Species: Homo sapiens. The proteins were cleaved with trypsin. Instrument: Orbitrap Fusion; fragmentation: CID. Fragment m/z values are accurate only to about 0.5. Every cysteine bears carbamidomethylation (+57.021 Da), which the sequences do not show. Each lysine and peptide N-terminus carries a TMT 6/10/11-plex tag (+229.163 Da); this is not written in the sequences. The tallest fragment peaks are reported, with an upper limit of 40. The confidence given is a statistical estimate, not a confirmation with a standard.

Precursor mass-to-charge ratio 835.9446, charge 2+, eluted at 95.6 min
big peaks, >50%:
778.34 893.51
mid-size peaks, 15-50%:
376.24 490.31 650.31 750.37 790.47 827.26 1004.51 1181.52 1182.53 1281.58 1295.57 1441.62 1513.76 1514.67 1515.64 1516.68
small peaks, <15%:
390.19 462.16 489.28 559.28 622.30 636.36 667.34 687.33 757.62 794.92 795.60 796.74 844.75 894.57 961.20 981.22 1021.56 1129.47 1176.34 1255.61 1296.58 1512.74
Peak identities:
m/z 376.24: y1
m/z 489.28: y2
m/z 636.36: y3
m/z 893.51: y5
m/z 1021.56: y6
m/z 1181.52: y7
m/z 490.31: b2
m/z 650.31: b3
m/z 778.34: b4
m/z 1182.53: b7
m/z 1295.57: b8
m/z 1004.51: y6-17
m/z 462.16: a2
m/z 622.30: a3
m/z 750.37: a4
m/z 827.26: prec-18^2+
m/z 894.57: y5 M+1
m/z 1296.58: b8 M+1
Candidate peptides: {"PYCQPCFLK": "confident, 99%"}
Modified residues: only the fixed ones
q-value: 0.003
Taxon: Homo sapiens
Order taken from the database: P1-Y2, P5-C6